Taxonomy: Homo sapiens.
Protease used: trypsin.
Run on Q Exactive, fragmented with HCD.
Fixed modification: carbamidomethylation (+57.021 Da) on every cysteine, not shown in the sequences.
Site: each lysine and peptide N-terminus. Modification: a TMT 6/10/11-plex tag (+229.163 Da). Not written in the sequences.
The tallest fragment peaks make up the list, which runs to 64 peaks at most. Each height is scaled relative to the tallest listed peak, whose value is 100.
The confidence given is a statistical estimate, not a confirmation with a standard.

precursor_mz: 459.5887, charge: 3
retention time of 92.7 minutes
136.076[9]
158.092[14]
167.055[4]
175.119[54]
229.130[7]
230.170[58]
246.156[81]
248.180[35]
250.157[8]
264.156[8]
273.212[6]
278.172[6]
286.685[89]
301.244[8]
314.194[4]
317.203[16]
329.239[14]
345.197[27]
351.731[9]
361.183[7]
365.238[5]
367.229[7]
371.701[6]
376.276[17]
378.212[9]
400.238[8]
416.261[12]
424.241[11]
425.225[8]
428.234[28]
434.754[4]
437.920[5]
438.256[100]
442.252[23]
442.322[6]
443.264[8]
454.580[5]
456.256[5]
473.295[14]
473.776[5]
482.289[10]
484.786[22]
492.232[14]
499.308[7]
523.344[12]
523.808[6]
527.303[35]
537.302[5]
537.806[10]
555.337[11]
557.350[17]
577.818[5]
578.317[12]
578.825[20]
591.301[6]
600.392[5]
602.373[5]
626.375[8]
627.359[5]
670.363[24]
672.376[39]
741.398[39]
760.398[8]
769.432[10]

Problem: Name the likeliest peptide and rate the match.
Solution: DM[Oxidation]VVDIQRR [confident]

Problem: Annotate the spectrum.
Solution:
m/z 158.092: y1-NH3
m/z 175.119: y1
m/z 230.170: whole tag
m/z 278.172: y4-NH3++
m/z 286.685: y4++
m/z 314.194: y2-NH3
m/z 317.203: a1
m/z 345.197: b1
m/z 428.234: b2-CH4SO
m/z 434.754: y7-NH3++
m/z 438.256: prec-CH4SO+++
m/z 442.252: y3-NH3
m/z 443.264: y7++
m/z 492.232: b2
m/z 527.303: b3-CH4SO
m/z 555.337: y4-NH3
m/z 591.301: b3
m/z 626.375: b4-CH4SO
m/z 670.363: y5-NH3
m/z 741.398: b5-CH4SO
m/z 769.432: y6-NH3